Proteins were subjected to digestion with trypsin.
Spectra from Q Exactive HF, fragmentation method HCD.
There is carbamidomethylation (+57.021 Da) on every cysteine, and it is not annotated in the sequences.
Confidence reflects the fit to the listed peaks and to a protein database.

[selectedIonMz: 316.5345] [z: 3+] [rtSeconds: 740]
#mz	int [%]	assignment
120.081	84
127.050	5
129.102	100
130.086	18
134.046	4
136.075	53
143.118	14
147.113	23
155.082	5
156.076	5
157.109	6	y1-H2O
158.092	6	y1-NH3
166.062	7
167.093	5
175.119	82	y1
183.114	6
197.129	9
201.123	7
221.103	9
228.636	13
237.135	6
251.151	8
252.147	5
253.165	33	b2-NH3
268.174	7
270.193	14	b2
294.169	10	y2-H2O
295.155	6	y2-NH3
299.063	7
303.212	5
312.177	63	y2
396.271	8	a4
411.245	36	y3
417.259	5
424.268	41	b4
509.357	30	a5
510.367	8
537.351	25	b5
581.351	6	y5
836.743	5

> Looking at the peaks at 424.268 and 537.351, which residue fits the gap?
Taking the difference yields 113.083, in agreement with leucine or isoleucine (L/I), residue mass 113.084.

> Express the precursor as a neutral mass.
946.582 Da, the result of (m/z minus 1.00728) times 3.

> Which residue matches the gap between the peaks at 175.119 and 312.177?
The difference is 137.058, which corresponds to histidine (H), residue mass 137.059.

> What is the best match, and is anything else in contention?
- IRPGIVHR, probability 0.99

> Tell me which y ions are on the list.
y1, y2, y3 and y5.

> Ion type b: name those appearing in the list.
b2, b4 and b5.